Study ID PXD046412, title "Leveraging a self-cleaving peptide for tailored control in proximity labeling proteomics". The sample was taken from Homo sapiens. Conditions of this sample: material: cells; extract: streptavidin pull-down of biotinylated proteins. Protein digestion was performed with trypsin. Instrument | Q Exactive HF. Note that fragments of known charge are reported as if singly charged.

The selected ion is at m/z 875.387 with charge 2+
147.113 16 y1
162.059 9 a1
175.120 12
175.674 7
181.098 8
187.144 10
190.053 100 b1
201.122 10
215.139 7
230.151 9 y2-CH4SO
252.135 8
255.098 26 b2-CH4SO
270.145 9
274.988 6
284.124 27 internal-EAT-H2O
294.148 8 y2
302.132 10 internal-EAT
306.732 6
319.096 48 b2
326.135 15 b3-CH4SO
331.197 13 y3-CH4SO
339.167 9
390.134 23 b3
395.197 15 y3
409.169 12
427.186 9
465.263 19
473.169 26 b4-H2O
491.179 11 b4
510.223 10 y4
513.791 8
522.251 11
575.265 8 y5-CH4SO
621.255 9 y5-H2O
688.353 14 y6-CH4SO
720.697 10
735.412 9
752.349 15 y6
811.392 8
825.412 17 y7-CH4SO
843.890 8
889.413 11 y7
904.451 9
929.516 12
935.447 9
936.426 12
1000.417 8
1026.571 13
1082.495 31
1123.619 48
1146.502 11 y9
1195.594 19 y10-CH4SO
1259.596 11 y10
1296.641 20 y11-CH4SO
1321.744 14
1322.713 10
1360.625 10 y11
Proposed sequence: (+42.01)-M(+15.99)EATLEQHLEDTM(+15.99)K [confident]
Modified residues: acetylation on the N-terminus, oxidation on M1 and oxidation on M13
Calculated mass: 1748.7597 Da
Protein match: Ragulator complex protein LAMTOR5 (LAMTOR5, O43504)
Species: Homo sapiens
Neutral mass: 1748.759 Da
Order taken from the database: E6-Q7, L9-E10